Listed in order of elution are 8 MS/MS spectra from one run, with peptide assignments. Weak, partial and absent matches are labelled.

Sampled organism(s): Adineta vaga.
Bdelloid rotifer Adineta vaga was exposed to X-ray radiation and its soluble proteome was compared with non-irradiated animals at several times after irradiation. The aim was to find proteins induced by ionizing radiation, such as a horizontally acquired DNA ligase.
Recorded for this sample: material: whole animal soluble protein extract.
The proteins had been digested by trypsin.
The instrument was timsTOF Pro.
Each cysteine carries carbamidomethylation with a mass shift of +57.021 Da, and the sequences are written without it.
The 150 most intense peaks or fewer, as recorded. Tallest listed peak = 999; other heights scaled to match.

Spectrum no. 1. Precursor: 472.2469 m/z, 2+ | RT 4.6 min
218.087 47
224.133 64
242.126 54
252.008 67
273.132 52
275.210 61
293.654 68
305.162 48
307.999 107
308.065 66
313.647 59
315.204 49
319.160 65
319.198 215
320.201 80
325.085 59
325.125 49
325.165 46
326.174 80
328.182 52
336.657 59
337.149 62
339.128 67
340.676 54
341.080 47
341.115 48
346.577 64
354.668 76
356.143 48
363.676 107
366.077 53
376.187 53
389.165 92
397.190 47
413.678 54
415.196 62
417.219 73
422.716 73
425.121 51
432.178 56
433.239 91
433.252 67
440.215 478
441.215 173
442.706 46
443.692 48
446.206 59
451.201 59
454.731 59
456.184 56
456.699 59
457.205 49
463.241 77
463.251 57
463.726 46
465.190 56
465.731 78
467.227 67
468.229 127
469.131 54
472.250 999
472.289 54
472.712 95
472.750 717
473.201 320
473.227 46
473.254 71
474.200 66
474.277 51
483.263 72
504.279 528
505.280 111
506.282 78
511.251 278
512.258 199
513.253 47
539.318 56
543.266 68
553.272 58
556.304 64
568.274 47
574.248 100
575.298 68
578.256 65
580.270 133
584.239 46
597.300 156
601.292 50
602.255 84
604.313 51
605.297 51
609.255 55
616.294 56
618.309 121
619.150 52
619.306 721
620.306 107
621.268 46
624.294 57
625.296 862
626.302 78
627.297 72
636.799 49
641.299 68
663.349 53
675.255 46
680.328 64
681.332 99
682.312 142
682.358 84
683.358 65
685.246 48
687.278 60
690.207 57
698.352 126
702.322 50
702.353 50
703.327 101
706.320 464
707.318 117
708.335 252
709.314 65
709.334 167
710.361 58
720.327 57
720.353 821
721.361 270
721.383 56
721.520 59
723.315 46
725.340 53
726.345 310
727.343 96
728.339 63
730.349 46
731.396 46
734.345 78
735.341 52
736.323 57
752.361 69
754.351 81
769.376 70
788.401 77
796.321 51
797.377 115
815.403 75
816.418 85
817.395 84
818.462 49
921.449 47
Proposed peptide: unassigned
Precursor neutral mass: 942.479 Da

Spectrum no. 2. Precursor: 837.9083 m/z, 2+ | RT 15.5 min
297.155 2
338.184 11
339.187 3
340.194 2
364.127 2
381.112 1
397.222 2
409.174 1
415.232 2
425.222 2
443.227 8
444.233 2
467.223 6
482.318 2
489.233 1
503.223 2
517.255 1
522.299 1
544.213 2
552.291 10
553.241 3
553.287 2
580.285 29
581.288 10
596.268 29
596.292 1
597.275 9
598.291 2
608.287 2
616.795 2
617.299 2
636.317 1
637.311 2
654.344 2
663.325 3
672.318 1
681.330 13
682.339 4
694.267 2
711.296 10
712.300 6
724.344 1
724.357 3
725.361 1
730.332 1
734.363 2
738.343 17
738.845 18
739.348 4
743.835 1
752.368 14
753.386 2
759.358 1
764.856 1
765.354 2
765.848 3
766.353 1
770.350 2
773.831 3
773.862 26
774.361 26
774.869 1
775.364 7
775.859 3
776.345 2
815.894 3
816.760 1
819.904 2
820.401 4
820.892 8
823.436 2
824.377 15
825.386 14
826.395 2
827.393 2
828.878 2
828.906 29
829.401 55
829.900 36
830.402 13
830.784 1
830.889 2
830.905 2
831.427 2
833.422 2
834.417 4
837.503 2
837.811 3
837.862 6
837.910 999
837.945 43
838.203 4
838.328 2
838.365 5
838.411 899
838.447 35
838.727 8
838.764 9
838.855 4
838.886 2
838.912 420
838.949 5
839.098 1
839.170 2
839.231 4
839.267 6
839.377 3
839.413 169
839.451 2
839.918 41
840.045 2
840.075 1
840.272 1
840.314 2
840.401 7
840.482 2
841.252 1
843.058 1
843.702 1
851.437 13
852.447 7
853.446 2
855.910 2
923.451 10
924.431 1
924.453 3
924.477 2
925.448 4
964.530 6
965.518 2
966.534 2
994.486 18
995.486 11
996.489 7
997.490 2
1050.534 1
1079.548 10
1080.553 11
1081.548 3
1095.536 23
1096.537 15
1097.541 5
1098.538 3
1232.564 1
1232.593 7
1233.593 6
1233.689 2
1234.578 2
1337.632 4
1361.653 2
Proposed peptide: no confident match
Precursor neutral mass: 1673.802 Da

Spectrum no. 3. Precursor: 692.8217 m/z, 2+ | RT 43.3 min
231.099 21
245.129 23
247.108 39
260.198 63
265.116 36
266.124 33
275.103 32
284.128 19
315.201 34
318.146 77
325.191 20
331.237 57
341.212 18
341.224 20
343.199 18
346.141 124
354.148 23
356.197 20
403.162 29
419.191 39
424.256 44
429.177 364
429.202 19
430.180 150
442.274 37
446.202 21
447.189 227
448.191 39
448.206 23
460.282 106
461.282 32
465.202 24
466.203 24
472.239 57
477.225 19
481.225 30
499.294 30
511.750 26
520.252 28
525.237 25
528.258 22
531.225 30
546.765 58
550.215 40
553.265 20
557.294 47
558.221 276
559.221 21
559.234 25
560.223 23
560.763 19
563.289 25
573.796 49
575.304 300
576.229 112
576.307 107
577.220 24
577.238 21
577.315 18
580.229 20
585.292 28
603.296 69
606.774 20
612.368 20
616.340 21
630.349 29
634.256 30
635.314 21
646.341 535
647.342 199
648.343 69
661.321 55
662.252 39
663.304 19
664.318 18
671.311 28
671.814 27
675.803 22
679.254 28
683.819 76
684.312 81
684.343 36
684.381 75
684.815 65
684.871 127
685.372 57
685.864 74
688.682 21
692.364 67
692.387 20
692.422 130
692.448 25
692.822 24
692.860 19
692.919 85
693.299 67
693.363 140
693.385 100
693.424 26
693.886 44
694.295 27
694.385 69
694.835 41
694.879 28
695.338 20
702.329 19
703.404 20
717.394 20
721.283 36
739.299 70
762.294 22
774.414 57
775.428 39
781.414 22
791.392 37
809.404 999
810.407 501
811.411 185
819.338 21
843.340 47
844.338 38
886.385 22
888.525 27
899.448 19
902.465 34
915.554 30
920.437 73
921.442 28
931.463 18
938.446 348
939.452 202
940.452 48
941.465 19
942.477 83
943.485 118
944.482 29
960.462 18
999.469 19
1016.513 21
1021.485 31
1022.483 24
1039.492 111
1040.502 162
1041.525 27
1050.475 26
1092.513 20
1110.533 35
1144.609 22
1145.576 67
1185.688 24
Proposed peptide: [Glu->pyro-Glu]-EYATEYADEALK, 75%
Precursor neutral mass: 1383.629 Da
Fragment assignments: 231.099 [TE internal], 247.108 [a2+], 260.198 [y2+], 275.103 [b2+], 318.146 [a3+], 331.237 [y3+], 346.141 [b3+], 419.191 [a4+], 429.177 [b4-H2O+], 430.180 [b4-H2O+ M+1], 447.189 [b4+], 448.191 [b4+ M+1], 460.282 [y4+], 461.282 [y4+ M+1], 465.202 [YATE internal], 520.252 [y9++], 546.765 [y10-H2O++], 557.294 [y5-H2O+], 558.221 [b5-H2O+], 559.221 [b5-H2O+ M+1], 575.304 [y5+], 576.229 [b5+], 576.307 [y5+ M+1], 577.315 [y5+ M+2], 646.341 [y6+], 647.342 [y6+ M+1], 648.343 [y6+ M+2], 683.819 [parent-H2O++], 684.312 [parent-NH3++], 684.815 [parent-NH3++ M+1], 692.822 [parent++], 721.283 [b6-H2O+], 739.299 [b6+], 791.392 [y7-H2O+], 809.404 [y7+], 810.407 [y7+ M+1], 811.411 [y7+ M+2], 920.437 [y8-H2O+], 921.442 [y8-H2O+ M+1], 938.446 [y8+], 939.452 [y8+ M+1], 940.452 [y8+ M+2], 1021.485 [y9-H2O+], 1022.483 [y9-H2O+ M+1], 1039.492 [y9+], 1092.513 [y10-H2O+], 1110.533 [y10+]

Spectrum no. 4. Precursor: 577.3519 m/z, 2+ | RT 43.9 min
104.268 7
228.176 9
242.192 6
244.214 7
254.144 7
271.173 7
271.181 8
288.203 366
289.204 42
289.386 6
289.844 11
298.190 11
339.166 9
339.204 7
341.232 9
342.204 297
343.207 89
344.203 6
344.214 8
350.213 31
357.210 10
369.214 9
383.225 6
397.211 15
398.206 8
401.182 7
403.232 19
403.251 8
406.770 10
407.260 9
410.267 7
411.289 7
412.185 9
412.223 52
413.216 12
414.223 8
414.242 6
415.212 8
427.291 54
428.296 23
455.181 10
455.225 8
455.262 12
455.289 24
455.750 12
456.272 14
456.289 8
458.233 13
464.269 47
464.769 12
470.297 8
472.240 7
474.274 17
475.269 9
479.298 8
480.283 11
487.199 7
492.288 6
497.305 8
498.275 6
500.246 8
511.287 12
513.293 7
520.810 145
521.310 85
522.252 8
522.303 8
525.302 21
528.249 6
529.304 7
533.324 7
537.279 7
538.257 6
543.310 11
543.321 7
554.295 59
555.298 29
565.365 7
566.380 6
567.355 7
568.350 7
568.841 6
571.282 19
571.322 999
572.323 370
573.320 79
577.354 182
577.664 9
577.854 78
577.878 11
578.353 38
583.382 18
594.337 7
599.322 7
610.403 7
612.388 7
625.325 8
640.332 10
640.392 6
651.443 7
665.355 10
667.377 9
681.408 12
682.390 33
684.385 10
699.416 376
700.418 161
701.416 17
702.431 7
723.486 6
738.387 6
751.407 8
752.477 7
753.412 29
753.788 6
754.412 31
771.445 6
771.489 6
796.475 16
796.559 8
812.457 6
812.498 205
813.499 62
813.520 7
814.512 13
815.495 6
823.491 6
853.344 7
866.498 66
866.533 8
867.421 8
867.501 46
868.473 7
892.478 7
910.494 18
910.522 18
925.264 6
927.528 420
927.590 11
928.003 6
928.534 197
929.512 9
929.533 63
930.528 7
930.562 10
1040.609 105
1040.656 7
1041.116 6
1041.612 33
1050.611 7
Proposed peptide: ILDIKPADLR, 99%
Modified residues: none
Elemental formula: C52H92N14O15
Precursor error: +2.2 ppm
Intensity explained: 84%
Bonds covered: 8 of 9
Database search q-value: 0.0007
Precursor neutral mass: 1152.689 Da
Fragment assignments: 271.173 [y2-NH3+], 288.203 [y2+], 289.204 [y2+ M+1], 342.204 [b3+], 343.207 [b3+ M+1], 350.213 [y6++], 397.211 [PADL internal], 403.232 [y3+], 412.223 [KPAD internal], 427.291 [a4+], 428.296 [a4+ M+1], 455.262 [y8-H2O++], 455.289 [b4+], 455.750 [y8-NH3++], 456.289 [b4+ M+1], 464.269 [y8++], 464.769 [y8++ M+1], 470.297 [LDIK internal], 474.274 [y4+], 520.810 [y9++], 521.310 [y9++ M+1], 554.295 [y5-NH3+], 555.298 [y5-NH3+ M+1], 565.365 [b5-H2O+], 568.350 [parent-H2O++], 568.841 [parent-NH3++], 571.322 [y5+], 572.323 [y5+ M+1], 577.354 [parent++], 577.854 [parent++ M+1], 578.353 [parent++ M+2], 583.382 [b5+], 681.408 [y6-H2O+], 682.390 [y6-NH3+], 699.416 [y6+], 700.418 [y6+ M+1], 701.416 [y6+ M+2], 812.498 [y7+], 813.499 [y7+ M+1], 866.498 [b8+], 867.501 [b8+ M+1], 910.494 [y8-NH3+], 927.528 [y8+], 928.534 [y8+ M+1], 929.533 [y8+ M+2], 930.528 [y8+ M+3], 1040.609 [y9+], 1041.612 [y9+ M+1]

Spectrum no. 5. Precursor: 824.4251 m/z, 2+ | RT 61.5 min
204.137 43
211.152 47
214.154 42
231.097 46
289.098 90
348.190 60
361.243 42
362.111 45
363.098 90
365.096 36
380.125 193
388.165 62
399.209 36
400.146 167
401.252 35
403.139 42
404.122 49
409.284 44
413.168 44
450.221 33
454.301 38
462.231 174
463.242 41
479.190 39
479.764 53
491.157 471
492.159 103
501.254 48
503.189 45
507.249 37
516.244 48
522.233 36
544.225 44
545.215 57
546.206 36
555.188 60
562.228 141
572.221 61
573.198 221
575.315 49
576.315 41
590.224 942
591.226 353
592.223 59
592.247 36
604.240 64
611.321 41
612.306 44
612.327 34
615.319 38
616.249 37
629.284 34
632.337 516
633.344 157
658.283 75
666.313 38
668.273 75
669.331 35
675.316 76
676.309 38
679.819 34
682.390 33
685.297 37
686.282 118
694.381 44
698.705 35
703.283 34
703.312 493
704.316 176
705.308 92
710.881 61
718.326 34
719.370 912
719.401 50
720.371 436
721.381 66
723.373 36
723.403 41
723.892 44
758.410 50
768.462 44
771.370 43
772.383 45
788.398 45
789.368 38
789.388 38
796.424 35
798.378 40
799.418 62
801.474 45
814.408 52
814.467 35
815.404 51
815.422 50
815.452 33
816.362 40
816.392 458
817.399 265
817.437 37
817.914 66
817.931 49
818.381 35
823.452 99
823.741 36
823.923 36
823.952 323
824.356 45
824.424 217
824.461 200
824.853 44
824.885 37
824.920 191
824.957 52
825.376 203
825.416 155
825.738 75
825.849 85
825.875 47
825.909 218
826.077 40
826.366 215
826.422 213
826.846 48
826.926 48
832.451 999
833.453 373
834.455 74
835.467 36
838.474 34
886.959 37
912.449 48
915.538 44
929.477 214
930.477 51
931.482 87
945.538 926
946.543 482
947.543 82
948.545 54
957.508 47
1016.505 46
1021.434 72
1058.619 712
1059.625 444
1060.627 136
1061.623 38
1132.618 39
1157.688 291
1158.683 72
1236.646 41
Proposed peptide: SQ[Deamidated]CQVVLLSGLNGSGK, 80%; else SQCQ[Deamidated]VVLLSGLNGSGK, 15%
Precursor neutral mass: 1646.836 Da
Fragment assignments (top candidate): 204.137 [y2+], 289.098 [CQ internal], 348.190 [y4+], 388.165 [CQV internal], 462.231 [y5+], 575.315 [y6+], 604.240 [b5+], 632.337 [y7+], 633.344 [y7+ M+1], 675.316 [a6+], 685.297 [b6-H2O+], 686.282 [b6-NH3+], 703.312 [b6+], 704.316 [b6+ M+1], 719.370 [y8+], 720.371 [y8+ M+1], 788.398 [a7+], 798.378 [b7-H2O+], 815.422 [parent-H2O++], 816.392 [b7+], 817.399 [b7+ M+1], 824.424 [parent++], 832.451 [y9+], 833.453 [y9+ M+1], 834.455 [y9+ M+2], 912.449 [b8-NH3+], 929.477 [b8+], 930.477 [b8+ M+1], 945.538 [y10+], 946.543 [y10+ M+1], 947.543 [y10+ M+2], 948.545 [y10+ M+3], 1016.505 [b9+]

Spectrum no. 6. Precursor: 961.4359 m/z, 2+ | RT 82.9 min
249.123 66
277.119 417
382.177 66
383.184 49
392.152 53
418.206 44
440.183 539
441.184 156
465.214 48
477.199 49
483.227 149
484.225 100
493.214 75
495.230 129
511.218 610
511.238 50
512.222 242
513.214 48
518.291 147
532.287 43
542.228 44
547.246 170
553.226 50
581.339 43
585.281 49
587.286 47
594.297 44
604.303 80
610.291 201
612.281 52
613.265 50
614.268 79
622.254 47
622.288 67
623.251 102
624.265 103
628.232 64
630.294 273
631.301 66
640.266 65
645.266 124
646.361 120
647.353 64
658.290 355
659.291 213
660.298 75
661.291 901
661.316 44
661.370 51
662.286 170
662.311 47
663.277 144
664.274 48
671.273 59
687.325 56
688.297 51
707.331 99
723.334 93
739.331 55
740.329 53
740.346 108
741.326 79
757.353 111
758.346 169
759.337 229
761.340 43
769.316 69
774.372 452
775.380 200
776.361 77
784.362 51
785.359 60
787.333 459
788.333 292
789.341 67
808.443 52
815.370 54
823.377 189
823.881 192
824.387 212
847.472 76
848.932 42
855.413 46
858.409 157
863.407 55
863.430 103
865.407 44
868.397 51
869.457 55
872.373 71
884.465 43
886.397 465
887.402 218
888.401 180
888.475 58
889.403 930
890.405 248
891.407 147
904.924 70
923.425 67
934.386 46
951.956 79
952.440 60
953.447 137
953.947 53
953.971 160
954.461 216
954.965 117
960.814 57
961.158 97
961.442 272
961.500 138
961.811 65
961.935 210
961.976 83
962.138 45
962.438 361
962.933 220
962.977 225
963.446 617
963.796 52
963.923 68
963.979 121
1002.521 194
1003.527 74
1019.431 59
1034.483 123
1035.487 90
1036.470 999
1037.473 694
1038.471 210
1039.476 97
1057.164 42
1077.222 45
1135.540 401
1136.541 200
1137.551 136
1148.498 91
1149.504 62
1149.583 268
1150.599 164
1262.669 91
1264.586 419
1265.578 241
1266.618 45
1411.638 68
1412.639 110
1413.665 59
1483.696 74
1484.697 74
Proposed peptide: unidentified
Precursor neutral mass: 1920.857 Da

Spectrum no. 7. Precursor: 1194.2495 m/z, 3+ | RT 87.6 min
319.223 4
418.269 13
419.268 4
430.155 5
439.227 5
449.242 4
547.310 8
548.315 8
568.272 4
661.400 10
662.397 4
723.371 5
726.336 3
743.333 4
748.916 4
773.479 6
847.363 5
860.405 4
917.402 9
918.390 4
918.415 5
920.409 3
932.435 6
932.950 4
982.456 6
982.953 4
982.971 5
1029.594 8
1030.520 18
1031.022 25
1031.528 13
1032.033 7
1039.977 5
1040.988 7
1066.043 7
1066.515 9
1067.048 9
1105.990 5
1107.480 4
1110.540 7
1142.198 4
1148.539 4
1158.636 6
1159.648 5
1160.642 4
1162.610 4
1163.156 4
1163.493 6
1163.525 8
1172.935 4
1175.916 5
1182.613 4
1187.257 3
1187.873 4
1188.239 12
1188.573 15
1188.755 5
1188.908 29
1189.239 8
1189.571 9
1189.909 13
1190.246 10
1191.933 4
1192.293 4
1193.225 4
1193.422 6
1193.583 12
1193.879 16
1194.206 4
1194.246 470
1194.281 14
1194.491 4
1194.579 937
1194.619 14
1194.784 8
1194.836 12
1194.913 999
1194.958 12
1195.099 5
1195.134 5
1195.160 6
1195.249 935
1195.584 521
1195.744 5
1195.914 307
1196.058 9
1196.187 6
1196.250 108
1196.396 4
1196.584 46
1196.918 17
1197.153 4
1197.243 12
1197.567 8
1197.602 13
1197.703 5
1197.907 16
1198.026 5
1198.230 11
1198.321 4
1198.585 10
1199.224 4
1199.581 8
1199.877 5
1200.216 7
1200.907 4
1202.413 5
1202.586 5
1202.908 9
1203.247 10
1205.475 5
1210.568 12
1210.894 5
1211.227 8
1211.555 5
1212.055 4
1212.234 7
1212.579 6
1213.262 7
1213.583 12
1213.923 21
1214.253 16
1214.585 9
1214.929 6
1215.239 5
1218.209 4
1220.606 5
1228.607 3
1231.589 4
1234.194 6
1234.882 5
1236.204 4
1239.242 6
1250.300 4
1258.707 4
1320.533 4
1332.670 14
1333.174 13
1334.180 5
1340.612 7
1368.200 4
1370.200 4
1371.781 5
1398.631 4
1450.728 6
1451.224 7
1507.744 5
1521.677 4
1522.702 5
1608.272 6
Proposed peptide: no confident match
Precursor neutral mass: 3579.727 Da

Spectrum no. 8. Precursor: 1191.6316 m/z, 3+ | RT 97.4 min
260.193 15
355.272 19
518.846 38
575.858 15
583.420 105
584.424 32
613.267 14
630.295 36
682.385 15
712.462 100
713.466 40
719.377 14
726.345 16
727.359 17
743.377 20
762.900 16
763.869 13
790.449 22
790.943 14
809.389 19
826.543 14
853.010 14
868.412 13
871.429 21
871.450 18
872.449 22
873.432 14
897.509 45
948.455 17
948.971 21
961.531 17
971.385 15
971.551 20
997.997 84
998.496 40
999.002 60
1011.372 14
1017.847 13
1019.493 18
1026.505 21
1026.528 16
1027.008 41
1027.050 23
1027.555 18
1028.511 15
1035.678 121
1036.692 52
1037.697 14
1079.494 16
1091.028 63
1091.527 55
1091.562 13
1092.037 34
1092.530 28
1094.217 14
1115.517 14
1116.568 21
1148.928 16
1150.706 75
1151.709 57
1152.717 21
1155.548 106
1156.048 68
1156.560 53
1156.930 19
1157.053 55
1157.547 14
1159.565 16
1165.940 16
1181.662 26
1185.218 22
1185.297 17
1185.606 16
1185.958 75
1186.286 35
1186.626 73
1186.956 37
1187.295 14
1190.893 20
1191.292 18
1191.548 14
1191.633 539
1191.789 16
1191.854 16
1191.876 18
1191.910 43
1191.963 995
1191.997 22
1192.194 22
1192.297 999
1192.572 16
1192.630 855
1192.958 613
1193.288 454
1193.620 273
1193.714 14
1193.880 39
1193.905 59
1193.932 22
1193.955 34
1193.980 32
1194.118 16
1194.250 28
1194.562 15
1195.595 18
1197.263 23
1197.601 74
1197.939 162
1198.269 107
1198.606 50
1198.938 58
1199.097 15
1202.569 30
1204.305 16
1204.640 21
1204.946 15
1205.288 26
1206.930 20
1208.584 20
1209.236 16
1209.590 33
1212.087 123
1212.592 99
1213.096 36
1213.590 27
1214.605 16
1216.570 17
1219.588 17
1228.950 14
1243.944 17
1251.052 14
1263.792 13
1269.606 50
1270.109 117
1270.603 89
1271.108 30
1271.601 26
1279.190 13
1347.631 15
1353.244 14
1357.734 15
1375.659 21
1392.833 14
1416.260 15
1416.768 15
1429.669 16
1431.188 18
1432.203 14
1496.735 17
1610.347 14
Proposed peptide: VLE[Methyl]NCIQFGHPVLMENVGEEIDPLLEPLLLK, 35%
Precursor neutral mass: 3571.873 Da
Fragment assignments: 260.193 [y2+], 355.272 [y3-H2O+], 575.858 [y10++], 583.420 [y5+], 584.424 [y5+ M+1], 613.267 [b5-NH3+], 630.295 [b5+], 712.462 [y6+], 713.466 [y6+ M+1], 726.345 [b6-NH3+], 743.377 [b6+], 871.429 [b7+], 948.455 [b16++], 997.997 [b17++], 998.496 [b17++ M+1], 999.002 [b17++ M+2], 1026.505 [b18++], 1027.008 [b18++ M+1], 1035.678 [y9+], 1091.028 [b19++], 1091.527 [b19++ M+1], 1092.037 [b19++ M+2], 1092.530 [b19++ M+3], 1150.706 [y10+], 1151.709 [y10+ M+1], 1152.717 [y10+ M+2], 1155.548 [b20++], 1156.048 [b20++ M+1], 1156.560 [b20++ M+2], 1157.053 [b20++ M+3], 1185.958 [parent-NH3+++], 1186.286 [parent-NH3+++ M+1], 1186.626 [parent-NH3+++ M+2], 1186.956 [parent-NH3+++ M+3], 1191.633 [parent+++], 1194.562 [b10-H2O+], 1212.087 [b21++], 1212.592 [b21++ M+1], 1213.096 [b21++ M+2], 1213.590 [b21++ M+3], 1263.792 [y11+], 1269.606 [b22++], 1270.109 [b22++ M+1], 1270.603 [b22++ M+2], 1271.108 [b22++ M+3], 1392.833 [y12+]